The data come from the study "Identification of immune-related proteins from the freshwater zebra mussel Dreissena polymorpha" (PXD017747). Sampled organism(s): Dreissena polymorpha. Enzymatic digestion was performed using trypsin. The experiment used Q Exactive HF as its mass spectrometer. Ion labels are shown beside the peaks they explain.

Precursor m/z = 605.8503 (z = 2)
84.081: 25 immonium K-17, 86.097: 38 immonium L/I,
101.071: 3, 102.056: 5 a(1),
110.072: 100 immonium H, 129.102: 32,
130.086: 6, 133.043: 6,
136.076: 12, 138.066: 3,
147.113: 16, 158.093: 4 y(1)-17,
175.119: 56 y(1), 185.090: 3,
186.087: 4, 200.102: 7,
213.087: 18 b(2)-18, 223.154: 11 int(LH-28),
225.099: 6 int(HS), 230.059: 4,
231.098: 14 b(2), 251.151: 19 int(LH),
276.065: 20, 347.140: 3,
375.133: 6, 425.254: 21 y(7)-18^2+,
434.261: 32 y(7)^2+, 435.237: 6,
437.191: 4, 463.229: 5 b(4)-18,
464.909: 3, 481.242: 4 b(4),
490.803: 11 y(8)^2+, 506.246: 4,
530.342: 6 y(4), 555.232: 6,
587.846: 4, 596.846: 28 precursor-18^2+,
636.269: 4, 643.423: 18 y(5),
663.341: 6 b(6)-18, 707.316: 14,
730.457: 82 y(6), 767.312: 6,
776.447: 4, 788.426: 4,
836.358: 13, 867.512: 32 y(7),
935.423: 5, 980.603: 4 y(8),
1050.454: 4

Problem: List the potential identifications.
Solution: {"ETLHSLNIKR": "firm"}